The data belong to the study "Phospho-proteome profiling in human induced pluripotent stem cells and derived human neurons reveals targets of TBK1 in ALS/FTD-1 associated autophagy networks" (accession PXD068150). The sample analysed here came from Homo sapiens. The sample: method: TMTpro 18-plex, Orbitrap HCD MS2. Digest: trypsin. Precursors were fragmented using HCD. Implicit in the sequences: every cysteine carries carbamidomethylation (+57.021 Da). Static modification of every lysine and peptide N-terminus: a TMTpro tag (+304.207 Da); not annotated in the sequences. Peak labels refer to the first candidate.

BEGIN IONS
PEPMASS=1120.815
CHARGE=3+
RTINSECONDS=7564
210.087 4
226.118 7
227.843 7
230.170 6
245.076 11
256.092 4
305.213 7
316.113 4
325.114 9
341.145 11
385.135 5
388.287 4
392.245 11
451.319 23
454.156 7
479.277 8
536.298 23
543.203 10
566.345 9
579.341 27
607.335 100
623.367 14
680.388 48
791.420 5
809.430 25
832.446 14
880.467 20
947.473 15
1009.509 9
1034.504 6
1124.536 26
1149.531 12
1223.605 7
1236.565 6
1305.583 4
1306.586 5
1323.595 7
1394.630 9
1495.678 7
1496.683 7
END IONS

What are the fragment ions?
y1 at 451.319 | y2 at 566.345 | y3 at 623.367 | y4 at 680.388 | y5 at 809.430 | y6 at 880.467 | y7 at 1009.509 | y8 at 1124.536 | y9 at 1223.605 | b1 at 392.245 | b2 at 479.277 | b3 at 536.298 | b4 at 607.335 | b6 at 832.446 | b7 at 947.473 | b8 at 1034.504 | b9 at 1149.531 | b10 at 1236.565 | b11 at 1323.595 | b12 at 1394.630 | b13 at 1495.678 | y5-H2O at 791.420 | b11-H2O at 1305.583 | a4 at 579.341 | int(PQ) at 226.118 | int(DE) at 245.076 | int(ADE) at 316.113 | int(PQD) at 341.145 | int(PQDSD) at 543.203 | cleaved tag at 305.213 | b11-H2O 13C at 1306.586 | b13 13C at 1496.683

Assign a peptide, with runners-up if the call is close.
SSGAPQDSDSSATCS[Phospho]ADEVDEAEGGDK [95%]

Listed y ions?
y1, y2, y3, y4, y5, y6, y7, y8 and y9.